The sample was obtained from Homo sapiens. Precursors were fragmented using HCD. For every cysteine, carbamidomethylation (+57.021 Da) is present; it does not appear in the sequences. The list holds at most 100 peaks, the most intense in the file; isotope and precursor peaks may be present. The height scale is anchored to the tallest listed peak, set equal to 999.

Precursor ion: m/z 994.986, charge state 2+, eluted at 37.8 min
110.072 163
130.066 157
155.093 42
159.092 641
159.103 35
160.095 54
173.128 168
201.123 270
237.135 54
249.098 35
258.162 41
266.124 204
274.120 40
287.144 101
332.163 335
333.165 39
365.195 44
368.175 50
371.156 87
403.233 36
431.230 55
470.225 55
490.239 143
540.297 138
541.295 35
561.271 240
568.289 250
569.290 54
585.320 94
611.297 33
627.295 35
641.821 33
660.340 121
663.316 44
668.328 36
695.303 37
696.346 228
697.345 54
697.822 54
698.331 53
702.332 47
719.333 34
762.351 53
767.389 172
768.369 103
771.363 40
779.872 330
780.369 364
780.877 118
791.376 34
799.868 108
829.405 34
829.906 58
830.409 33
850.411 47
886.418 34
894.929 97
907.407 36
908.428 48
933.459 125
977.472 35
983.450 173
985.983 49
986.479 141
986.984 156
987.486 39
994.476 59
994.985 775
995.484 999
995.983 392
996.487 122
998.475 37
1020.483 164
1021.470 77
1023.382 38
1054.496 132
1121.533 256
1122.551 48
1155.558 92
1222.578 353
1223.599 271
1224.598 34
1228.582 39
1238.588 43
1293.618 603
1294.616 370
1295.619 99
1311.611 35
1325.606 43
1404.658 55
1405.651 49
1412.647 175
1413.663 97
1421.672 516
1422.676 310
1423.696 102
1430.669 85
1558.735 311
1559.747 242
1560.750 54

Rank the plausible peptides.
TVMVHQATTSSWVAGSGNR 99%

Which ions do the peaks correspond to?
imm H: 110.072
imm W: 159.092
imm W 13C: 160.095
a2: 173.128
b2: 201.123
int(VH): 237.135
int(HQ): 266.124
int(SW): 274.120
b3: 332.163
b3 13C: 333.165
int(VHQ): 365.195
int(MVH): 368.175
b4: 431.230
y5: 490.239
a5: 540.297
y6: 561.271
b5: 568.289
b5 13C: 569.290
y7: 660.340
b6: 696.346
b6 13C: 697.345
y14-H2O^2+: 702.332
b7: 767.389
y15-NH3^2+: 771.363
y15^2+: 779.872
y15^2+ 13C: 780.369
y15^2+ 13C2: 780.877
y16^2+: 829.405
y16^2+ 13C: 829.906
y16^2+ 13C2: 830.409
b8-H2O: 850.411
y17-NH3^2+: 886.418
y17^2+: 894.929
y9: 933.459
prec-H2O^2+: 985.983
prec-NH3^2+: 986.479
prec-NH3^2+ 13C: 986.984
prec-NH3^2+ 13C2: 987.486
prec^2+: 994.985
prec^2+ 13C: 995.484
prec^2+ 13C2: 995.983
prec^2+ 13C3: 996.487
y10: 1020.483
y11: 1121.533
y12: 1222.578
y13: 1293.618
y13 13C: 1294.616
y13 13C2: 1295.619
b12-H2O: 1311.611
y14-NH3: 1404.658
y14-NH3 13C: 1405.651
y14: 1421.672
y14 13C: 1422.676
y15: 1558.735
y15 13C: 1559.747
y15 13C2: 1560.750

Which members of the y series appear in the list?
y5, y6, y7, y9, y10, y11, y12, y13, y14, y15, y16 and y17.

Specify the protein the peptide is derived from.
Sushi domain-containing protein 6 (SUSD6, Q92537), residues 249 to 267.

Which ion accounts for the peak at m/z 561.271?
That peak, m/z 561.271, is y6: the last 6 residues (AGSGNR), charge 1+.